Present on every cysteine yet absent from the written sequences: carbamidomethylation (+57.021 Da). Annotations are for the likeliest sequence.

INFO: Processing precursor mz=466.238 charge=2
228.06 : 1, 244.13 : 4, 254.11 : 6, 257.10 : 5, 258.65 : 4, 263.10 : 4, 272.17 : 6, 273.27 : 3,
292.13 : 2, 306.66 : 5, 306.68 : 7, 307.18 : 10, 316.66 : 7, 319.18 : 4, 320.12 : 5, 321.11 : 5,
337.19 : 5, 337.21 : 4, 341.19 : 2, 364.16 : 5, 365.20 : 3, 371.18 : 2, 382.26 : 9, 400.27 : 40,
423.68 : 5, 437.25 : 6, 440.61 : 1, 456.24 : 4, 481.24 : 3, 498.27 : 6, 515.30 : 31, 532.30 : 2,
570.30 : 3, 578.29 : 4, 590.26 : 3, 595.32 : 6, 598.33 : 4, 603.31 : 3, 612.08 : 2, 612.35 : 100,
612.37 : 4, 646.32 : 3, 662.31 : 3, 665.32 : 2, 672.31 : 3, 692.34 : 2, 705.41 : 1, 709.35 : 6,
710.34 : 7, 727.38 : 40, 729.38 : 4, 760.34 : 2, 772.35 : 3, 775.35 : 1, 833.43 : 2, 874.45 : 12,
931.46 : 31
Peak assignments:
272.17	y2
292.13	a3
306.68	y5++
320.12	b3
382.26	y3-H2O
400.27	y3
498.27	y4-NH3
515.30	y4
595.32	y5-NH3
612.35	y5
709.35	y6-H2O
710.34	y6-NH3
727.38	y6
874.45	y7
931.46	parent
First choice: GFDPDKPR (prob. 99%)
Calculated monoisotopic mass: 930.4559 Da
Matched intensity: 67%
Backbone bonds with an ion: 6 of 7
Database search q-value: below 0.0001
Species: Brucella abortus
Neutral mass: 930.461 Da
Residues the ladder does not order: P7-R8

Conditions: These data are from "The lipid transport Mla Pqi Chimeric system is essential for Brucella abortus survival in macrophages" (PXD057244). The sample derives from Brucella abortus. Experimental condition: material: cell lysate; extract: Strep-tag affinity pull-down of MpcA (MagStrep XT beads). enzyme=trypsin. Spectra were acquired on timsTOF Pro.